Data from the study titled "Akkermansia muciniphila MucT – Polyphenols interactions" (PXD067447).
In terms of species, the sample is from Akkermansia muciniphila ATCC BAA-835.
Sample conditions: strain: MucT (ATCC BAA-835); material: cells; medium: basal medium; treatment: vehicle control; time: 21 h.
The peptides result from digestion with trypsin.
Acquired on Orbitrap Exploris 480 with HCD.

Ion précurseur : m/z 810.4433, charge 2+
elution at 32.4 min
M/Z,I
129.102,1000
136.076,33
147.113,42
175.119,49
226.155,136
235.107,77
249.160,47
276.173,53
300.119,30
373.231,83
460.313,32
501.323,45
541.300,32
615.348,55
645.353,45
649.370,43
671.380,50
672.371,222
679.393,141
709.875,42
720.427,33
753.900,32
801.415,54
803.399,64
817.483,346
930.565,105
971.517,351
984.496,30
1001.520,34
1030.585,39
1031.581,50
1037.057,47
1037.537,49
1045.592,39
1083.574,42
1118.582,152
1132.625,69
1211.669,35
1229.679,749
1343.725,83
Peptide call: DFKPSDLPPYTLVK, 99%
Molecular formula: C77H118N16O22 | Mass error: +7.0 ppm | Intensity explained: 62% | Bond coverage: 9 of 13 | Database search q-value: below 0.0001 | Protein's organism: Akkermansia muciniphila | Order not shown by the fragments: D1-F2, P9-Y10, T11-V13
Assignments:
129.102 y1-H2O
1229.679 y11
817.483 y7
679.393 y12++
930.565 y8
235.107 a2
1132.625 y10
803.399 b7
615.348 y11++
671.380 internal-PPYTLV
147.113 y1
1045.592 y9
1211.669 y11-H2O
136.076 immonium Y
720.427 y6
460.313 y4
300.119 internal-PSD